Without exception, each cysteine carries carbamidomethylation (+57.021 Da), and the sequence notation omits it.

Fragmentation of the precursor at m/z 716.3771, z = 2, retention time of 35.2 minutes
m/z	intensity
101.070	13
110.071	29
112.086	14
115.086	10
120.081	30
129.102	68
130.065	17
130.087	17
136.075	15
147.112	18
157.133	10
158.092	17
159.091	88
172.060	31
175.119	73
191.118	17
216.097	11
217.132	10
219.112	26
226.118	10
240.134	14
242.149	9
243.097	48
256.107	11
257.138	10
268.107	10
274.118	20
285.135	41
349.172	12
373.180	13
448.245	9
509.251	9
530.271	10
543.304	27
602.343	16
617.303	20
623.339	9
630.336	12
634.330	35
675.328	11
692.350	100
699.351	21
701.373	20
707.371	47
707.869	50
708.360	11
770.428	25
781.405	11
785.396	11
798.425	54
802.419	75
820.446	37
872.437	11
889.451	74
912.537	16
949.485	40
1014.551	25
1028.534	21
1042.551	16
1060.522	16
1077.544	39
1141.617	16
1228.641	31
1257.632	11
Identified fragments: 175.12 [y1 +R] | 634.33 [y5] | 802.42 [y7 +PA] | 889.45 [y8 +S] | 623.34 [y11++ +SLR] | 274.12 [b2 +WS] | 543.30 [b4 +LR] | 630.34 [b5 +S] | 798.43 [b7 +PA] | 448.25 [b8++ +P] | 1042.55 [b9 +F] | 1257.63 [b11 +SQ] | 158.09 [y1-NH3] | 373.18 [y3-NH3] | 617.30 [y5-NH3] | 785.40 [y7-NH3] | 1028.53 [y9-NH3] | 1141.62 [y10-NH3] | 1228.64 [y11-NH3] | 256.11 [b2-H2O] | 781.41 [b7-NH3] | 602.34 [a5] | 770.43 [a7] | 1014.55 [a9] | 707.37 [precursor-H2O++] | 707.87 [precursor-NH3++] | 216.10 [int SQ] | 101.07 [immonium Q] | 112.09 [immonium R-NH3] | 120.08 [immonium F] | 159.09 [immonium W]
Match: WSLRSPAPFSQR [confident, 99%]
PTMs: none | Calculated monoisotopic mass: 1430.7419 Da | Cleavages seen: 8 of 11 | Neutral mass: 1430.740 Da | Order not shown by the fragments: L3-R4, P6-A7, S10-Q11

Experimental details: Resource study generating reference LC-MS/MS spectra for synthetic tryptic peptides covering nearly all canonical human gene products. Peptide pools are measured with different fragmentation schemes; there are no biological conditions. Fragmentation was carried out by HCD. The sample consists of synthetic peptides.